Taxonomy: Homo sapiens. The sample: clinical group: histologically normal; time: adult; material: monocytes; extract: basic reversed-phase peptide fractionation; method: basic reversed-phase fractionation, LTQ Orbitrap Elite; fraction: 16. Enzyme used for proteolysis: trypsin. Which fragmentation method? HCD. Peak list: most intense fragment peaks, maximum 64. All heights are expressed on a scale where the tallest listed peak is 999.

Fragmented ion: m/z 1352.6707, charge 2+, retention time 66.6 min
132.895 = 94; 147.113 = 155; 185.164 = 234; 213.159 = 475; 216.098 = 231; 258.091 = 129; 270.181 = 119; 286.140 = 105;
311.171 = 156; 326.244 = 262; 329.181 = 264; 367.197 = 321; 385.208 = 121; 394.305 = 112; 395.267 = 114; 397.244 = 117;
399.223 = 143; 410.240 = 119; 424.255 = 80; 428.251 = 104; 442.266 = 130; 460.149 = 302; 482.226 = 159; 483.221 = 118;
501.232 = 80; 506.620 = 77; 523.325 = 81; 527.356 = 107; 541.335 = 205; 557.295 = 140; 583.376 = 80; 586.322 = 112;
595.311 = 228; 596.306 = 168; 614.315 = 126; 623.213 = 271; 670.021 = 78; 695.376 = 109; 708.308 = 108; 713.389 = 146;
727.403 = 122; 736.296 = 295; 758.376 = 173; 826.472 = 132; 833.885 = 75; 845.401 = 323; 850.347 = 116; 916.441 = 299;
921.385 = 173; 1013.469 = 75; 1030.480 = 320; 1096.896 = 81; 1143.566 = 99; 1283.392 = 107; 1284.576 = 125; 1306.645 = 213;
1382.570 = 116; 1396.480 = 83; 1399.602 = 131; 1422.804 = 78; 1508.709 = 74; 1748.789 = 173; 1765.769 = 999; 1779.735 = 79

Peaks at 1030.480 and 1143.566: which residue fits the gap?
gap=113.086; residue=leucine or isoleucine (L/I); residue mass=113.084

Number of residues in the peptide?
24 residues long.

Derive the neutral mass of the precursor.
2703.327 Da, found by subtracting 1.00728 from the m/z and multiplying the difference by 2.

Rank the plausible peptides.
VILSQLDGIPC(cam)SDYINASYIDGYK [0.90]

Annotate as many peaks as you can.
147.113 = y1, 367.197 = y3, 482.226 = y4, 595.311 = y5, 758.376 = y6, 845.401 = y7, 916.441 = y8, 1030.480 = y9, 1143.566 = y10, 1306.645 = y11, 1508.709 = y13, 1765.769 = y15, 213.159 = b2, 326.244 = b3, 541.335 = b5, 826.472 = b8, 1013.469 = y9-NH3, 395.267 = b4-H2O, 523.325 = b5-H2O, 185.164 = a2, 216.098 = int(SQ), 258.091 = int(PC(cam)), 286.140 = int(LDG), 311.171 = int(LSQ-H2O), 329.181 = int(LSQ), 399.223 = int(LDGI), 442.266 = int(ILSQ), 460.149 = int(PC(cam)SD), 623.213 = int(PC(cam)SDY), 736.296 = int(PC(cam)SDYI)

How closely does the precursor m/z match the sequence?
The m/z should be 1352.6624 in theory, so the error is +6.2 ppm.

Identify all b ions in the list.
b2, b3, b5 and b8.

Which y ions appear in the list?
y1, y3, y4, y5, y6, y7, y8, y9, y10, y11, y13 and y15.